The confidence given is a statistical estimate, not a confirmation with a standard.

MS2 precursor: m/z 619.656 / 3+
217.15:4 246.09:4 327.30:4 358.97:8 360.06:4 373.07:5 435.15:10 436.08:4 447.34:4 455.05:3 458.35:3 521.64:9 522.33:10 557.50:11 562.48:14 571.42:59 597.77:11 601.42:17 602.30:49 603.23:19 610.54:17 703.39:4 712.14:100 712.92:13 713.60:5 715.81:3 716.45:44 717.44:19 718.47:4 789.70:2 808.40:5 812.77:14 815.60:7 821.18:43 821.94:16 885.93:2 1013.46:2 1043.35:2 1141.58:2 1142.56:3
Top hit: SEW[+31.9898]PREPQVPLYVPK
Match probability: 40%
Other candidates: other (confidence 60%)
Observed mass: 1855.946 Da
Matched peaks:
y(12)^2+: 712.14
b(9)^2+: 571.42
y(5)-NH3: 602.30
y(6): 716.45
y(13)^2+: 821.18
y(6) isotope: 717.44
y(5)-NH3 isotope: 603.23
y(5)-H2O: 601.42
b(9)-H2O^2+: 562.48
b(3): 435.15
b(8)^2+: 521.64
y(6)^2+: 358.97
y(7): 815.60
b(3) isotope: 436.08
b(2): 217.15
b(9): 1141.58

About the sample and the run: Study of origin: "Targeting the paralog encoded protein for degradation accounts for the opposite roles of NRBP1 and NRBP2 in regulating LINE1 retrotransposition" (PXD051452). The analysed material came from Homo sapiens. Experimental condition: strain: MCF-7; material: cells; extract: immunoprecipitate, in-gel trypsin digest. Digestion of the proteins employed trypsin. Fragment masses are of low resolution, good to about 0.5 m/z.